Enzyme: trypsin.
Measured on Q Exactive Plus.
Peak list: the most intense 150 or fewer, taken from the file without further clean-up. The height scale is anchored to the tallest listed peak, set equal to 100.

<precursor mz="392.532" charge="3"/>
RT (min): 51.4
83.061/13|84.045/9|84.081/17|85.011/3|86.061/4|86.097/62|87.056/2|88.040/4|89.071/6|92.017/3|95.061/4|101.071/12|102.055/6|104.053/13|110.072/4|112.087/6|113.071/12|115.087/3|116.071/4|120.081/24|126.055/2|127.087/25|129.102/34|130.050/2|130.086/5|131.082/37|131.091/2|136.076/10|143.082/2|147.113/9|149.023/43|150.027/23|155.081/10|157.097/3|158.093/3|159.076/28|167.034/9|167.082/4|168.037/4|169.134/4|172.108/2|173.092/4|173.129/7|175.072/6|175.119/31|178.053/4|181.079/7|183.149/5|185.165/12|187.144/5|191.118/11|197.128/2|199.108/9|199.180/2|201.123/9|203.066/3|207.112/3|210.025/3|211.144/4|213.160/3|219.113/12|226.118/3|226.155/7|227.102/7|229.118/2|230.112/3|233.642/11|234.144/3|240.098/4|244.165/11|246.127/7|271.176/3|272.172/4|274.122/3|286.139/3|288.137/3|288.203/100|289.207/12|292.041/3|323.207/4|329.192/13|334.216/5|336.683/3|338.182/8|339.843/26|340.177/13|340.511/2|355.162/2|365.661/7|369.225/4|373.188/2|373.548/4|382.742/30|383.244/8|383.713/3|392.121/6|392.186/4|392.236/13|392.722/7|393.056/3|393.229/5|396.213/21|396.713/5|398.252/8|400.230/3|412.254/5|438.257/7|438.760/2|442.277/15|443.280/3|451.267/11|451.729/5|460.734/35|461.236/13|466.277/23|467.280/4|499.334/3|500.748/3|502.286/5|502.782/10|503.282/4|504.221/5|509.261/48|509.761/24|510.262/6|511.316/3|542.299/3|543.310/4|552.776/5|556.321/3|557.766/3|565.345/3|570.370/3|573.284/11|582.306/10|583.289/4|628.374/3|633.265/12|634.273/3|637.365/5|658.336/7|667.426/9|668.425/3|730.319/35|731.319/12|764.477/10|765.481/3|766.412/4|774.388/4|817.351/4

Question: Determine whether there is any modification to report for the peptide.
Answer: None to report.

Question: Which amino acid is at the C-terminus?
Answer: Arginine, written R.

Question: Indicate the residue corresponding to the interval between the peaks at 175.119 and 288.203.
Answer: A difference of 113.084 is observed; it matches leucine or isoleucine (L/I), residue mass 113.084.

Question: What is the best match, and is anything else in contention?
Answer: ASPETMRDIR (very strong, 99%)

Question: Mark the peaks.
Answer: {"84.05": "imm. E-H2O", "86.10": "imm. L/I", "88.04": "imm. D", "102.06": "imm. E", "104.05": "imm. M", "112.09": "imm. R-NH3", "131.08": "a(2)", "158.09": "y(1)-NH3", "159.08": "b(2)", "175.12": "y(1)", "271.18": "y(2)-NH3", "288.20": "y(2)", "289.21": "y(2) M+1", "336.68": "y(5)-H2O²⁺", "339.84": "y(8)³⁺", "340.18": "y(8)³⁺ M+1", "340.51": "y(8)³⁺ M+2", "396.21": "y(6)²⁺", "396.71": "y(6)²⁺ M+1", "451.73": "y(7)-H2O²⁺", "460.73": "y(7)²⁺", "461.24": "y(7)²⁺ M+1", "500.75": "y(8)-NH3²⁺", "504.22": "TMRD internal", "509.26": "y(8)²⁺", "509.76": "y(8)²⁺ M+1", "510.26": "y(8)²⁺ M+2", "542.30": "y(4)-NH3", "552.78": "y(9)²⁺", "730.32": "PETMRD internal", "731.32": "PETMRD internal M+1", "774.39": "y(6)-NH3"}